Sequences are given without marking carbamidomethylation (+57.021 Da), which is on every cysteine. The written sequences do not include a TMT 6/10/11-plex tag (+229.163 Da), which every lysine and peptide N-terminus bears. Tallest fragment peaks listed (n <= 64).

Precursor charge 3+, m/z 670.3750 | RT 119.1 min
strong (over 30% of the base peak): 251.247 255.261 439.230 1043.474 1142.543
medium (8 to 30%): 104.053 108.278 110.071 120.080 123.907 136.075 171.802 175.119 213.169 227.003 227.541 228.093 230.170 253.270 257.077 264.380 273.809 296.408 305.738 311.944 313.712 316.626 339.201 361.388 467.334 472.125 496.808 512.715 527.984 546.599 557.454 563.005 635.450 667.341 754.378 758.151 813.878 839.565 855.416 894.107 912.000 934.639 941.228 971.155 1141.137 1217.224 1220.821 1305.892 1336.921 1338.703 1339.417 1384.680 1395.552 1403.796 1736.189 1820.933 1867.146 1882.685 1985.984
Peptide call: RTPALVVGMTSLDTYR
Chance of being right: 90%
Next best: none in contention
Modifications: only the fixed ones
Formula: C85[13C]4H150N23[15N]O26S
Theoretical neutral mass: 2008.0978 Da
Error: +2.7 ppm
Matched intensity: 25%
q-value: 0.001
Annotation: {"104.053": "imm. M", "136.075": "imm. Y", "175.119": "y1", "230.170": "cleaved tag", "439.230": "y3", "667.341": "y5", "754.378": "y6", "855.416": "y7", "1043.474": "y9", "1142.543": "y10"}

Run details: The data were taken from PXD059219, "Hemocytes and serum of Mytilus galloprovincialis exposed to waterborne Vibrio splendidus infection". Sample: Mytilus galloprovincialis. enzyme=trypsin. Spectrometer: LTQ Orbitrap Elite.